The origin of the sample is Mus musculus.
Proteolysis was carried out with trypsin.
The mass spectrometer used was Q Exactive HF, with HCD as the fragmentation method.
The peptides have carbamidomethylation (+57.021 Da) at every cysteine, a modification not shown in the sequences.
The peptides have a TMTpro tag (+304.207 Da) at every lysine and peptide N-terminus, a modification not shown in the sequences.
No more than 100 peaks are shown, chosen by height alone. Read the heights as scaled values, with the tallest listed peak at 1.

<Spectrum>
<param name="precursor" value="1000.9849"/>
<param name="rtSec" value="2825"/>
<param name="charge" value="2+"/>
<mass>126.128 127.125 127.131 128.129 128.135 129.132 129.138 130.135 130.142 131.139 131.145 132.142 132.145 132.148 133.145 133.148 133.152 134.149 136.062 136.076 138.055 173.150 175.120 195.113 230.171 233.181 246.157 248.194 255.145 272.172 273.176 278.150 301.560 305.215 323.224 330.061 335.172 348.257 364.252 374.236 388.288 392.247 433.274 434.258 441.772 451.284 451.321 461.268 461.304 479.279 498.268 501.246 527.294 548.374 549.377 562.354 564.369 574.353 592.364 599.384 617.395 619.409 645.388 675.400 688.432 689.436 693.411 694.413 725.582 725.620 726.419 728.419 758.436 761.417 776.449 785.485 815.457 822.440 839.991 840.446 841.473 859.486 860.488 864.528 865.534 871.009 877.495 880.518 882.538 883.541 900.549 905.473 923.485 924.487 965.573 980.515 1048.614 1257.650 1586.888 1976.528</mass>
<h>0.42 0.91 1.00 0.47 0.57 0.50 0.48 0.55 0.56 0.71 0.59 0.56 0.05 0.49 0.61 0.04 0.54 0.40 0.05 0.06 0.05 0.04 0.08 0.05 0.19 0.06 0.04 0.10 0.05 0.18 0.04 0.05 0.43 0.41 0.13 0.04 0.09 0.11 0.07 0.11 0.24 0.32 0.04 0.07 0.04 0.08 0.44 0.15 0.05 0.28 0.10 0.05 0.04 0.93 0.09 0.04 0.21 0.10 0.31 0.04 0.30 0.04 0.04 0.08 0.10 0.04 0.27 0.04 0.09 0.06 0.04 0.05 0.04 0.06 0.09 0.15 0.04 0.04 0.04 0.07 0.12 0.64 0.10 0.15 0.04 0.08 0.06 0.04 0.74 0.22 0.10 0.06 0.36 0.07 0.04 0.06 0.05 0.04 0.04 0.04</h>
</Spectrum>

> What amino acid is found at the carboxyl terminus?
Residue: lysine (K).

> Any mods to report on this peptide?
Modified: yes (oxidation on M5, phosphorylation on T6 and phosphorylation on S10).

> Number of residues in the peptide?
12 amino acid residues.

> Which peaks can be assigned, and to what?
451.321 -> y1 +K, 548.374 -> y2 +P, 980.515 -> y6, 392.247 -> b1 +S, 479.279 -> b2 +S, 592.364 -> b3 +I, 693.411 -> b4 +T, 840.446 -> b5 +M[+15.9949], 617.395 -> y3-H3PO4, 688.432 -> y4-H3PO4, 785.485 -> y5-H3PO4, 882.538 -> y6-H3PO4, 441.772 -> y6-H3PO4^2, 461.268 -> b2-H2O, 574.353 -> b3-H2O, 675.400 -> b4-H2O, 776.449 -> b5-CH4SO, 822.440 -> b5-H2O, 923.485 -> b6-H3PO4, 364.252 -> a1, 451.284 -> a2, 564.369 -> a3, 195.113 -> int PP, 305.215 -> cleaved tag, 126.128 -> reporter, 127.125 -> reporter, 127.131 -> reporter, 128.129 -> reporter, 128.135 -> reporter, 129.132 -> reporter, 129.138 -> reporter, 130.135 -> reporter, 130.142 -> reporter, 131.139 -> reporter, 131.145 -> reporter, 132.142 -> reporter, 132.145 -> reporter, 132.148 -> reporter, 133.145 -> reporter, 133.148 -> reporter, 133.152 -> reporter, 134.149 -> reporter, 549.377 -> y2 isotope, 689.436 -> y4-H3PO4 isotope, 694.413 -> b4 isotope, 883.541 -> y6-H3PO4 isotope, 924.487 -> b6-H3PO4 isotope

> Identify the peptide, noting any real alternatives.
SSITM[+15.9949]T[+79.9663]PPAS[+79.9663]PK
Reliability: 99%

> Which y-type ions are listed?
y1, y2 and y6.

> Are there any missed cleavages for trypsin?
None were missed.

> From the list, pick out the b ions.
b1, b2, b3, b4 and b5.

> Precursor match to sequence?
The mass error is -1.8 ppm, as the calculated m/z is 1000.9867.